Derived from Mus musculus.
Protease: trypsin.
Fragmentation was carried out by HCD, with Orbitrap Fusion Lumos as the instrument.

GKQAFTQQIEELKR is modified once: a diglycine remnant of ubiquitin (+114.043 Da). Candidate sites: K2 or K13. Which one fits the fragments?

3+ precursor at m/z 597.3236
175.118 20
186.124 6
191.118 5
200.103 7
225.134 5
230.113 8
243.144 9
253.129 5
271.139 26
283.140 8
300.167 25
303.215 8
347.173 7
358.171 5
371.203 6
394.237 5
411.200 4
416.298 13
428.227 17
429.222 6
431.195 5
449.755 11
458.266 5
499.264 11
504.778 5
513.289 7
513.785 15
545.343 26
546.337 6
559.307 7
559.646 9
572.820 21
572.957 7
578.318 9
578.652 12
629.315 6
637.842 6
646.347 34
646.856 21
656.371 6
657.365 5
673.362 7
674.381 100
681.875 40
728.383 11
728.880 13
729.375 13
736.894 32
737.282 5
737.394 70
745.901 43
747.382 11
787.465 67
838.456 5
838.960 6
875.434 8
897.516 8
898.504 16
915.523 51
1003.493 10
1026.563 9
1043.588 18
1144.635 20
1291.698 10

Agreement with y5 at 674.381, y6 at 787.465 and y7 at 915.523 is found for K2 but not for K13. K2 is the modified position, so the peptide reads GK[GG]QAFTQQIEELKR.

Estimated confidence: 0.99
Matched peaks: 674.381 y5, 737.394 y12-NH3^2, 787.465 y6, 915.523 y7, 745.901 y12^2, 681.875 y11^2, 646.347 y10^2, 736.894 y12-H2O^2, 545.343 y4, 300.167 b2, 572.820 y9^2, 1144.635 y9, 175.118 y1, 1043.588 y8, 428.227 b3, 898.504 y7-NH3, 513.785 y8-NH3^2, 729.375 b6-H2O, 416.298 y3, 578.652 y13^3 13C, 747.382 b6, 449.755 y7-NH3^2, 499.264 b4, 1291.698 y10, 1003.493 b8, 578.318 y13^3, 1026.563 y8-NH3, 897.516 y7-H2O, 230.113 int TQ, 303.215 y2, 875.434 b7, 283.140 b2-NH3, 347.173 int QAF, 200.103 int QA, 673.362 y11-NH3^2, 513.289 y8-H2O^2, 429.222 b7-H2O^2, 629.315 b5-NH3, 371.203 int K[GG]Q, 656.371 y5-H2O, 637.842 y10-NH3^2, 657.365 y5-NH3, 358.171 int TQQ, 394.237 y6^2, 458.266 y7^2, 411.200 b3-NH3